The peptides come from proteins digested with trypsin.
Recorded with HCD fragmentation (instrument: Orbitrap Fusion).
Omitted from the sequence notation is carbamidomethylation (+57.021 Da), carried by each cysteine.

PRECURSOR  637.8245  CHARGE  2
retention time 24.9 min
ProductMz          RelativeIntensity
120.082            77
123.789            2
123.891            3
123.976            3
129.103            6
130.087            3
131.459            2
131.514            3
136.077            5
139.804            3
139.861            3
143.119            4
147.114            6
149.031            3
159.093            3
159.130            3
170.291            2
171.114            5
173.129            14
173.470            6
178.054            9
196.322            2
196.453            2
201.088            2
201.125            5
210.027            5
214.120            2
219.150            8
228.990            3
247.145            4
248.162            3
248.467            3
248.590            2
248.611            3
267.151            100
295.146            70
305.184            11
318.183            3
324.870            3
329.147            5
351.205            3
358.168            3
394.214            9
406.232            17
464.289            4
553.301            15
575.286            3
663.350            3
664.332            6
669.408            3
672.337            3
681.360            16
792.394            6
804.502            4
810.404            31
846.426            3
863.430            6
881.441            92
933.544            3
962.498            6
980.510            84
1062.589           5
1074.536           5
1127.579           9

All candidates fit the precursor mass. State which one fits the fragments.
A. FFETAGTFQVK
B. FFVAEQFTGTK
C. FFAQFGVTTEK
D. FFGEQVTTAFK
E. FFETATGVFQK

B = FFVAEQFTGTK. The counts of b and y ions that match are 4 for A, 12 for B, 4 for C, 4 for D and 4 for E.

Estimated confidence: 0.99
Peaks accounted for:
ion	m/z
a2+	267.151
y8+	881.441
y9+	980.510
imm(F)	120.082
b2+	295.146
y7+	810.404
y4+	406.232
y6+	681.360
y5+	553.301
y3+	305.184
y10+	1127.579
b3+	394.214
int(FV-CO)	219.150
y6-NH3+	664.332
y1-H2O+	129.103
y9-H2O+	962.498
y8-H2O+	863.430
y7-H2O+	792.394
y1+	147.114
int(AEQ)	329.147
int(VA)	171.114
int(FV)	247.145
int(VA-CO)	143.119
y6-H2O+	663.350
y1-NH3+	130.087
y2+	248.162
int(FVA)	318.183
int(AE)	201.088